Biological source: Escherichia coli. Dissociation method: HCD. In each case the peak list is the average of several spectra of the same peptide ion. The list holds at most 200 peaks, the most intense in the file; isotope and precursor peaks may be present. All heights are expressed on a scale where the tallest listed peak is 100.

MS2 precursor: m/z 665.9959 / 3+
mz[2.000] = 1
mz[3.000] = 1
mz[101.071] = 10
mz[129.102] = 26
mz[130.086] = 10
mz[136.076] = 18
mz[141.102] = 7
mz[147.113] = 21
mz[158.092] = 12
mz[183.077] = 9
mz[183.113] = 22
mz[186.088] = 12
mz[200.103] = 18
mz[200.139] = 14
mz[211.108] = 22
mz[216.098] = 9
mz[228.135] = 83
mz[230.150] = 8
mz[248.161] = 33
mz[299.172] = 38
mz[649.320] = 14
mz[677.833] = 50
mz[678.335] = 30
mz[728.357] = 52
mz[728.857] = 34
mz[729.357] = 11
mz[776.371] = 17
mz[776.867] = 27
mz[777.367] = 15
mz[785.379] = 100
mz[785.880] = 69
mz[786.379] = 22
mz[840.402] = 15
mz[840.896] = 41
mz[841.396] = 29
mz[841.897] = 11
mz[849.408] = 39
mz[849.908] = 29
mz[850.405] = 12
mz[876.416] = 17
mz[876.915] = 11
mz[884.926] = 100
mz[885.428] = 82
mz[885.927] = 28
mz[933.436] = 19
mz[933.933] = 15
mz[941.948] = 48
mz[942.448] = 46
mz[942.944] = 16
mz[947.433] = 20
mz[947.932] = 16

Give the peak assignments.
147.11,y1 +K
248.16,y2 +T
649.32,y11++
677.83,y12++ +G
728.36,y13++ +T
785.38,y14++ +N
849.41,y15++ +Q
884.93,y16++ +A
941.95,y17++ +N
228.14,b2 +IN
299.17,b3 +A
129.10,y1-H2O
130.09,y1-NH3
230.15,y2-H2O
776.37,y14-H2O++
776.87,y14-NH3++
840.40,y15-H2O++
840.90,y15-NH3++
876.42,y16-NH3++
933.44,y17-NH3++
211.11,b2-NH3
200.14,a2
158.09,int. NA-CO
186.09,int. NA
200.10,int. AQ
216.10,int. NT
101.07,imm(Q)
136.08,imm(Y)
678.34,y12++ isotope
728.86,y13++ isotope
729.36,y13++ 2nd isotope
777.37,y14-NH3++ isotope
785.88,y14++ isotope
786.38,y14++ 2nd isotope
841.40,y15-NH3++ isotope
841.90,y15-NH3++ 2nd isotope
849.91,y15++ isotope
850.41,y15++ 2nd isotope
876.92,y16-NH3++ isotope
885.43,y16++ isotope
885.93,y16++ 2nd isotope
933.93,y17-NH3++ isotope
942.45,y17++ isotope
942.94,y17++ 2nd isotope

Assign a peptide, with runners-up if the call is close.
INAQNTGSSGEYREQITK
Certainty: 99%

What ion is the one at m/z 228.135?
mz=228.135; ion=b2; description=the first 2 residues (IN), charge 1+

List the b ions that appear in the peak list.
b2 and b3.